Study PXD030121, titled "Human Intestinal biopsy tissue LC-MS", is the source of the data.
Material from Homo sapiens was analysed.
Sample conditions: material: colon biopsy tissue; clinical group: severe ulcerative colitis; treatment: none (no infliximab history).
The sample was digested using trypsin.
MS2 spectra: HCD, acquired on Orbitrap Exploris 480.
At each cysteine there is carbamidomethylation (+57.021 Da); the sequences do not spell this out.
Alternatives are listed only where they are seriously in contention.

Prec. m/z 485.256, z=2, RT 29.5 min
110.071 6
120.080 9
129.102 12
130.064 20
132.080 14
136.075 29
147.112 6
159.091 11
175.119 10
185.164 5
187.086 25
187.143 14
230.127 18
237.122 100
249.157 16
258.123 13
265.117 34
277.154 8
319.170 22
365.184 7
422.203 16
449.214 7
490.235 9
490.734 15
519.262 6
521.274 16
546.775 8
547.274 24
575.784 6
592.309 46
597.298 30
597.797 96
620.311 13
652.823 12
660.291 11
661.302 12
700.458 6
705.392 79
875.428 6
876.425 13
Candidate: TYLAVGSMK - confident, 99%
Elemental formula: C43H72N10O13S | Calculated mass: 968.5001 Da | Matched intensity: 46% | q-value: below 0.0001 | Protein match: Integrin alpha-4 (ITGA4, P13612) | Location: 647-655 | Precursor neutral mass: 968.497 Da | Order taken from the database: T1-Y2, S7-M8
Annotated peaks:
110.071 6 none
120.080 9 none
129.102 12 y1-18
130.064 20 none
132.080 14 none
136.075 29 imm Y
147.112 6 y1
159.091 11 none
175.119 10 none
185.164 5 none
187.086 25 none
187.143 14 none
230.127 18 none
237.122 100 a2
249.157 16 internal YL-28
258.123 13 none
265.117 34 b2
277.154 8 internal YL
319.170 22 none
365.184 7 y3
422.203 16 y4
449.214 7 none
490.235 9 none
490.734 15 none
519.262 6 none
521.274 16 y5
546.775 8 none
547.274 24 none
575.784 6 none
592.309 46 y6
597.298 30 none
597.797 96 none
620.311 13 none
652.823 12 none
660.291 11 none
661.302 12 none
700.458 6 none
705.392 79 y7
875.428 6 none
876.425 13 none